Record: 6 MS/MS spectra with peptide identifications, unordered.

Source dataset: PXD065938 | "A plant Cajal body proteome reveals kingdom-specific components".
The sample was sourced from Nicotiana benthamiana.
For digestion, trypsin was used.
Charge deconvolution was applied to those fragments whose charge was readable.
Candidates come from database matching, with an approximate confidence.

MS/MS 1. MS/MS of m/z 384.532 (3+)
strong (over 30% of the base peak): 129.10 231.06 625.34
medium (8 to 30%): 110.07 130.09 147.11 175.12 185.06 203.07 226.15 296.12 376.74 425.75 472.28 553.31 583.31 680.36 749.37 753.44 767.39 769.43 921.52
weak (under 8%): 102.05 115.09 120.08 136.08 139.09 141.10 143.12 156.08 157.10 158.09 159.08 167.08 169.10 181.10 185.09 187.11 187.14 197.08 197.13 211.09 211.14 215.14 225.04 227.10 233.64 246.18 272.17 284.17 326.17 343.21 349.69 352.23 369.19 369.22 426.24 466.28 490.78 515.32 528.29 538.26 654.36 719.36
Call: DDAPKPGQAPR
Confidence: 99%
Modifications: none | Chemical formula: C48H78N16O17 | Observed mass: 1150.574 Da
Fragment assignments: [(625.34, "y6"), (231.06, "b2"), (203.07, "a2"), (921.52, "y9"), (175.12, "y1"), (753.44, "y7"), (425.75, "y8^2"), (272.17, "y2"), (528.29, "y5"), (343.21, "y3"), (284.17, "y8^3"), (158.09, "y1-NH3")]

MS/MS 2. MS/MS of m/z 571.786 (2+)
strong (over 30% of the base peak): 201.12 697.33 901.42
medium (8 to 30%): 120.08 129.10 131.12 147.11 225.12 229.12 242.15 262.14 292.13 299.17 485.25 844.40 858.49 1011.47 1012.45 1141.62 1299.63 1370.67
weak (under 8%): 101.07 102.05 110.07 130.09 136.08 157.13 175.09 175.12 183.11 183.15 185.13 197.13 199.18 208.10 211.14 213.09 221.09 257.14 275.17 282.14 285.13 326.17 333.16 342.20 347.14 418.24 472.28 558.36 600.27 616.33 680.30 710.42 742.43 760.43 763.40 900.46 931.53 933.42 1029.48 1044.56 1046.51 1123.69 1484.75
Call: LQGFPDFYR
Confidence: 99%
Modifications: none | Chemical formula: C55H75N13O14 | Observed mass: 1141.557 Da
Fragment assignments: [(901.42, "y7"), (697.33, "y5"), (242.15, "b2"), (485.25, "y3"), (120.08, "imm. F"), (299.17, "b3"), (292.13, "y4-NH3^2"), (1011.47, "y8-H2O"), (1012.45, "y8-NH3"), (225.12, "b2-NH3"), (844.40, "y6"), (175.12, "y1"), (136.08, "imm. Y"), (101.07, "imm. Q"), (1029.48, "y8"), (680.30, "y5-NH3"), (213.09, "int PD"), (600.27, "y4"), (282.14, "b3-NH3"), (333.16, "int QGF")]

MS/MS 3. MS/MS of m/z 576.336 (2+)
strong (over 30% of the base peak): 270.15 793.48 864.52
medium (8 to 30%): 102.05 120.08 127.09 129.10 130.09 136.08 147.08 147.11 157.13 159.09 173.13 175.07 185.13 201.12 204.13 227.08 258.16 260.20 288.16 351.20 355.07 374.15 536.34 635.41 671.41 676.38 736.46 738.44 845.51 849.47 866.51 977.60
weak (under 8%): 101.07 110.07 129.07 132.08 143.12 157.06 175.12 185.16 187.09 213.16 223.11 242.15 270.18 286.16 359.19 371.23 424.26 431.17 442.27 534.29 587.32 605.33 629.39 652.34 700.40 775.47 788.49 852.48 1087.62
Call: SSLAGTVLYLK
Confidence: 99%
Modifications: none | Chemical formula: C53H90N12O16 | Observed mass: 1150.657 Da
Fragment assignments: [(864.52, "y8"), (793.48, "y7"), (270.15, "b3-H2O"), (147.11, "y1"), (129.10, "y1-H2O"), (175.07, "b2"), (288.16, "b3"), (977.60, "y9"), (147.08, "a2"), (536.34, "y4"), (173.13, "int SL-CO"), (157.13, "int LA-CO"), (260.20, "y2"), (136.08, "imm. Y"), (201.12, "int SL"), (185.13, "int LA"), (736.46, "y6"), (130.09, "y1-NH3"), (635.41, "y5"), (185.16, "int VL-CO"), (101.07, "int AG-CO"), (213.16, "int VL"), (129.07, "int AG"), (359.19, "b4"), (371.23, "int GTVL"), (157.06, "b2-H2O"), (242.15, "int LAG"), (775.47, "y7-H2O")]

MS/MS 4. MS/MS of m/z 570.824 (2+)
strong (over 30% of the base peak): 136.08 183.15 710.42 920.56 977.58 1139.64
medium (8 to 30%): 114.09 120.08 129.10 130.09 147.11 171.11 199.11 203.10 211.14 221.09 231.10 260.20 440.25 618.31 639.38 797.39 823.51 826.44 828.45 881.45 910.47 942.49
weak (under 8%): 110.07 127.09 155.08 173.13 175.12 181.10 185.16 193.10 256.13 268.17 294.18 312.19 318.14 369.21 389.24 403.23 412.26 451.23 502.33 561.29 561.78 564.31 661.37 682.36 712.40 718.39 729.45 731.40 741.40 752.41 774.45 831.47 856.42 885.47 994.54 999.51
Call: YGPIAHIELK
Confidence: 99%
Modifications: none | Chemical formula: C54H85N13O14 | Observed mass: 1139.633 Da
Fragment assignments: [(920.56, "y8"), (977.58, "y9"), (710.42, "y6"), (136.08, "imm. Y"), (183.15, "int PI-CO"), (147.11, "y1"), (260.20, "y2"), (639.38, "y5"), (129.10, "y1-H2O"), (823.51, "y7"), (881.45, "b8"), (211.14, "int PI"), (130.09, "y1-NH3"), (221.09, "b2"), (661.37, "int PIAHIE"), (155.08, "int GP"), (502.33, "y4"), (193.10, "a2"), (389.24, "y3"), (412.26, "y7^2"), (318.14, "b3"), (110.07, "imm. H"), (994.54, "b9"), (268.17, "int GPI"), (451.23, "int AHIE"), (752.41, "b7"), (127.09, "int GP-CO")]

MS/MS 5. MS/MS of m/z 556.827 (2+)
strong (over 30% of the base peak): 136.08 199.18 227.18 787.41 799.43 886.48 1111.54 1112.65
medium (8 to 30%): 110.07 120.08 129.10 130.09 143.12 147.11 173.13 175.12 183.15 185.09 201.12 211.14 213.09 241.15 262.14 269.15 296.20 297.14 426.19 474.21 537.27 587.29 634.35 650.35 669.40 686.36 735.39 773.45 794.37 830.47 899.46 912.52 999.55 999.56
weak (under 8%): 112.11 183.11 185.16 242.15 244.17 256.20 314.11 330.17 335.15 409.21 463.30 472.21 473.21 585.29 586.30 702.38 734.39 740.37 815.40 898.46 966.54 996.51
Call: LLVHLQFDK
Confidence: 99%
Modifications: none | Chemical formula: C53H85N13O13 | Observed mass: 1111.639 Da
Fragment assignments: [(787.41, "y6"), (886.48, "y7"), (1112.65, "precursor"), (199.18, "a2"), (227.18, "b2"), (650.35, "y5"), (147.11, "y1"), (129.10, "y1-H2O"), (120.08, "imm. F"), (110.07, "imm. H"), (999.56, "y8"), (130.09, "y1-NH3"), (537.27, "y4"), (262.14, "y2"), (409.21, "y3"), (966.54, "b8"), (463.30, "b4")]

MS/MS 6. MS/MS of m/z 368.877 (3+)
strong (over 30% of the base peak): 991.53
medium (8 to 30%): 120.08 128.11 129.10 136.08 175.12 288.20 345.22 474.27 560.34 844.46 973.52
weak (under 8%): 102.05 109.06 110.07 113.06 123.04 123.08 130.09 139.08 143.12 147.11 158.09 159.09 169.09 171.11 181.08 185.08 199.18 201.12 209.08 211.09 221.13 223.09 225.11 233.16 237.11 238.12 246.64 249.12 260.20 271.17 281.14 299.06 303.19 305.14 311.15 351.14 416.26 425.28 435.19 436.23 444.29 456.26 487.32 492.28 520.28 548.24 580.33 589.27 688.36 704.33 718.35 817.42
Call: LFREDGVLR
Confidence: 99%
Modifications: none | Chemical formula: C49H81N15O14 | Observed mass: 1103.609 Da
Fragment assignments: [(991.53, "y8"), (175.12, "y1"), (120.08, "imm. F"), (844.46, "y7"), (973.52, "y8-H2O"), (288.20, "y2"), (102.05, "imm. E"), (688.36, "y6"), (444.29, "y4"), (158.09, "y1-NH3"), (271.17, "y2-NH3"), (718.35, "b6"), (548.24, "int FRED"), (233.16, "a2"), (817.42, "b7")]